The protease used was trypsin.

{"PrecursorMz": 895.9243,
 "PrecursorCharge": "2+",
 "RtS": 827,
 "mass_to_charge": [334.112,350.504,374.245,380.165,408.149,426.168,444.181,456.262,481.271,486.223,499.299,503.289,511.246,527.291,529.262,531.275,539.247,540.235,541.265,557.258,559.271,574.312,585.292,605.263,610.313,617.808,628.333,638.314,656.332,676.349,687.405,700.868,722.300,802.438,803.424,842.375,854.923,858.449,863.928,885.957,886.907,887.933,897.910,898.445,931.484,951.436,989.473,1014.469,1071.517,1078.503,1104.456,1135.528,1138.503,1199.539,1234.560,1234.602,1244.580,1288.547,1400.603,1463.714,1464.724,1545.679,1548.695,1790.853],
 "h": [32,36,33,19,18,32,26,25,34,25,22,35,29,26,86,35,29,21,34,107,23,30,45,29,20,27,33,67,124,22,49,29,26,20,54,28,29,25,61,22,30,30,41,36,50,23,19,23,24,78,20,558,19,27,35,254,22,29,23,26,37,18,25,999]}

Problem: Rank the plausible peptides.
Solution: EAGADIVGM[+15.9949]EDLAEQVK
Match confidence: secure

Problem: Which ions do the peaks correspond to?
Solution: p 1790.853, y10 1135.528, y11 1234.602, b7 656.332, b6 557.258, a6 529.262, y9 1078.503, b7-H2O 638.314, p-CH4SO++ 863.928, y8 931.484, y6 687.405, y4 503.289, a7 628.333, y3 374.245, b5-H2O 426.168, y5 574.312, p-H2O++ 886.907, b6-H2O 539.247, b13 1288.547, b9-H2O 842.375, y11++ 617.808, b12-H2O 1199.539, b5 444.181, y10-H2O++ 559.271, b11 1104.456, y7 802.438, b15 1545.679

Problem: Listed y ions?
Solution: y3, y4, y5, y6, y7, y8, y9, y10 and y11.

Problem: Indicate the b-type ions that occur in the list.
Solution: b5, b6, b7, b11, b13 and b15.